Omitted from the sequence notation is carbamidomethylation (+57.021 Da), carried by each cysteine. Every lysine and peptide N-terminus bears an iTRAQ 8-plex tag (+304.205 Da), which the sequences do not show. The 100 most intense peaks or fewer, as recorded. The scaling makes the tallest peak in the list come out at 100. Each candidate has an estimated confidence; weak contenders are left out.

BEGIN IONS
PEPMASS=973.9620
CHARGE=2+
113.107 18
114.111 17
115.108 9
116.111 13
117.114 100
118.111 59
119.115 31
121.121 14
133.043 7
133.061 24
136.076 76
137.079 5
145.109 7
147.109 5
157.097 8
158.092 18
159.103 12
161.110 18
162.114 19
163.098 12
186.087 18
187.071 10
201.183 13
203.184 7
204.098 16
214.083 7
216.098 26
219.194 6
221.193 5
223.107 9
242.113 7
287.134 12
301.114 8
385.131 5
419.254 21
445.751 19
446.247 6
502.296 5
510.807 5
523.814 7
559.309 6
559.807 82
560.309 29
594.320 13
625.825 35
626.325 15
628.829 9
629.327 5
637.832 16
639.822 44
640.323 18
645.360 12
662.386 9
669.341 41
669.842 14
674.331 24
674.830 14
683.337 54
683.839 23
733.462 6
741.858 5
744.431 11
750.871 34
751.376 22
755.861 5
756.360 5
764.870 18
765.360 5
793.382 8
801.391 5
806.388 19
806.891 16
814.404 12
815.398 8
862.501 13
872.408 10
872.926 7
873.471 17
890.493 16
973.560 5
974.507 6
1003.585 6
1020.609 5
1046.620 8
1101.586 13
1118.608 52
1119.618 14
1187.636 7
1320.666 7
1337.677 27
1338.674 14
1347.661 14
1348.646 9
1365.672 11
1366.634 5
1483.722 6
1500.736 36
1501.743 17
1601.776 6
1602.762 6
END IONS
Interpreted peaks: 133.06: y1, 204.10: y2, 419.25: b1, 662.39: b3, 890.49: b5, 1003.59: b6, 1118.61: b7, 559.81: b7(2+), 639.82: b8(2+), 1365.67: b9, 683.34: b9(2+), 764.87: b10(2+), 872.41: b12(2+), 186.09: y2-18, 187.07: y2-17, 301.11: y3-17, 645.36: b3-17, 744.43: b4-17, 873.47: b5-17, 1101.59: b7-17, 1347.66: b9-18, 1348.65: b9-17, 674.33: b9-18(2+), 755.86: b10-18(2+), 756.36: b10-17(2+), 806.39: b11-18(2+), 862.50: a5, 1337.68: a9, 216.10: internal TN, 287.13: internal TNA, 133.04: imm(C(cam)), 136.08: imm(Y), 113.11: reporter, 114.11: reporter, 115.11: reporter, 116.11: reporter, 117.11: reporter, 118.11: reporter, 119.12: reporter, 121.12: reporter, 137.08: imm(Y) 13C, 560.31: b7(2+) 13C, 640.32: b8(2+) 13C, 674.83: b9-18(2+) 13C, 683.84: b9(2+) 13C, 806.89: b11-18(2+) 13C, 1119.62: b7 13C, 1338.67: a9 13C
Peptide call: NSRVELDCSYTNAN, probability 0.99
Modified residues: only the fixed ones; Precursor mass error: -0.6 ppm; Explained intensity: 65%; Backbone bonds with an ion: 10 of 13; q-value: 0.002; Protein match: ATPase subunit 8 (atp8, F1DGN8); Location: 57-70

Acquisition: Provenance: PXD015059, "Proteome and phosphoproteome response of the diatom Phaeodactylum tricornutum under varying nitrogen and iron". Taxonomy: Phaeodactylum tricornutum. Sample conditions: material: cells. The digesting enzyme was trypsin. Tandem mass spectra were obtained on LTQ Orbitrap Velos.